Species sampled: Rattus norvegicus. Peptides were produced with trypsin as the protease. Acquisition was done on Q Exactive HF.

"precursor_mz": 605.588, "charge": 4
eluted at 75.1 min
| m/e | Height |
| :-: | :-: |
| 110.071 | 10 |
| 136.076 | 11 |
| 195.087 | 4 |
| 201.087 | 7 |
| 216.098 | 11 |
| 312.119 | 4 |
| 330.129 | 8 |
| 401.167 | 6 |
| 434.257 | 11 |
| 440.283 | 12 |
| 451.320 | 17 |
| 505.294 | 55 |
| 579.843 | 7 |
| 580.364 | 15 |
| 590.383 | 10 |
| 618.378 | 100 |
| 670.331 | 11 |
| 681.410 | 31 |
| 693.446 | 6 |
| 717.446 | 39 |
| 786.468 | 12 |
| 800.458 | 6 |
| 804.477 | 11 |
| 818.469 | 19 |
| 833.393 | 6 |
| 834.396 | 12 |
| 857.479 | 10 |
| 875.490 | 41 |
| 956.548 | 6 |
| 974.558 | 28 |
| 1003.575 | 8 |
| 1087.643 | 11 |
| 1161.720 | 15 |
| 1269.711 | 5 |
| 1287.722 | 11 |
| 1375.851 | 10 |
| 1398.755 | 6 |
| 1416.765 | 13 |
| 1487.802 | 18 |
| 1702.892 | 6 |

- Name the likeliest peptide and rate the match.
  1. [TMTpro]-EAIVSQAEEAIVGHTEK[TMTpro]: 0.99

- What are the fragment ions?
  - Imm-H, 110.071
- internal GH, 195.087
- internal AE, 201.087
- internal SQ, 216.098
- internal AEE-H2O, 312.119
- internal AEE, 330.129
- internal AEEA, 401.167
- b1, 434.257
- y1, 451.320
- b2, 505.294
- y8++, 579.843
- y2, 580.364
- a3, 590.383
- b3, 618.378
- y3, 681.410
- b4, 717.446
- b5-H2O, 786.468
- y4-H2O, 800.458
- b5, 804.477
- y4, 818.469
- y5-H2O, 857.479
- y5, 875.490
- y6-H2O, 956.548
- y6, 974.558
- b7, 1003.575
- y7, 1087.643
- y9-H2O, 1269.711
- y9, 1287.722
- y10-H2O, 1398.755
- y10, 1416.765
- y11, 1487.802
- y13, 1702.892

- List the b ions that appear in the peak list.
  b1, b2, b3, b4, b5 and b7.

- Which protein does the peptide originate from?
  A-kinase anchoring protein 5 (Akap5, A0ABK0M644), residues 402 to 418.

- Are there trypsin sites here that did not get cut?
  No, none.